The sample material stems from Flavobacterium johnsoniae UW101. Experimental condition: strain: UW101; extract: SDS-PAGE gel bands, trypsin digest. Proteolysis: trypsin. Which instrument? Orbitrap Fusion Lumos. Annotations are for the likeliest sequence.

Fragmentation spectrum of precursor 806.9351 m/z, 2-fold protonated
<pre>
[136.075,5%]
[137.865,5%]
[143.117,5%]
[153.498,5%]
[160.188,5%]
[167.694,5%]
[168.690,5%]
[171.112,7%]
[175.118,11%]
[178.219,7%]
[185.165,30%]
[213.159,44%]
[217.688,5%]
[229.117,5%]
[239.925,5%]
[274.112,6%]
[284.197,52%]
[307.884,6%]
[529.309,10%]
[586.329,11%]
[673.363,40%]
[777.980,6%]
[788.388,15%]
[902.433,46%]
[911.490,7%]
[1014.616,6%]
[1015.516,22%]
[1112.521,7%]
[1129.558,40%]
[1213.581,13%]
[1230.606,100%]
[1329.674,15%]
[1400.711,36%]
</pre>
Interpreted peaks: 143.117 [internal-AV-28]; 171.112 [internal-AV]; 175.118 [y1]; 185.165 [a2]; 213.159 [b2]; 284.197 [b3]; 529.309 [y5]; 586.329 [y6]; 673.363 [y7]; 788.388 [y8]; 902.433 [y9]; 1015.516 [y10]; 1129.558 [y11]; 1213.581 [y12-17]; 1230.606 [y12]; 1329.674 [y13]; 1400.711 [y14]
Best candidate: VIAVTNLNDSGPGSLR [0.99]
PTMs: none
Error: -1.5 ppm
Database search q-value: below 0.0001
Stretches of unproven order: V1-I2, P12-L15